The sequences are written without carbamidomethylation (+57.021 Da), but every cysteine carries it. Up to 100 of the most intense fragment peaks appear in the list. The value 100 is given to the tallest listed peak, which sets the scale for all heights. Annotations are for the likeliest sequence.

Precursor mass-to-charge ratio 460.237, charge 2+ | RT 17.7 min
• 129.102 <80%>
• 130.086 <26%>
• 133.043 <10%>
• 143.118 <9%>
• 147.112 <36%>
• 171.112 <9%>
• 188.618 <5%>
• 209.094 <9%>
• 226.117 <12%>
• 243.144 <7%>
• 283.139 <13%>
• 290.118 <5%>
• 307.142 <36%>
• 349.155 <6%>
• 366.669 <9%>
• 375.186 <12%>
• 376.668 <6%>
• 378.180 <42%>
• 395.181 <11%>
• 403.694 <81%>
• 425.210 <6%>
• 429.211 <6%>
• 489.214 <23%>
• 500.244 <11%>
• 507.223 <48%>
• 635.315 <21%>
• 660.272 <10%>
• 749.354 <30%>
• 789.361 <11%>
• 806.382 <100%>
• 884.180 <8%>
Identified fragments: 147.11 y1; 307.14 y2; 378.18 y3; 507.22 y4; 635.32 y5; 749.35 y6; 375.19 y6++; 806.38 y7; 403.69 y7++; 171.11 b2; 129.10 y1-H2O; 130.09 y1-NH3; 290.12 y2-NH3; 489.21 y4-H2O; 366.67 y6-NH3++; 789.36 y7-NH3; 395.18 y7-NH3++; 143.12 a2; 243.14 int. NK; 429.21 int. GNKE; 133.04 immonium C(cam)
Plausible peptides: {"IGNKEACK": "99%"}
Modifications: only the fixed ones; Monoisotopic mass: 918.4593 Da; Share of listed intensity explained: 88%; Cleavages seen: 7 of 7; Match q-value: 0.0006; Protein match: Charged multivesicular body protein 2b (CHMP2B, Q9UQN3); Observed mass: 918.459 Da; Order not shown by the fragments: none

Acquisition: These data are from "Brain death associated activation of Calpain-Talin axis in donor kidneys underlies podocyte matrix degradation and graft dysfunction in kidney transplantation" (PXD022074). organism=Homo sapiens. Experimental condition: run type: fraction series; material: kidney cortex biopsy, pooled; fraction: gel slice 18. The proteins were cleaved with trypsin. Tandem mass spectra were obtained on Q Exactive HF.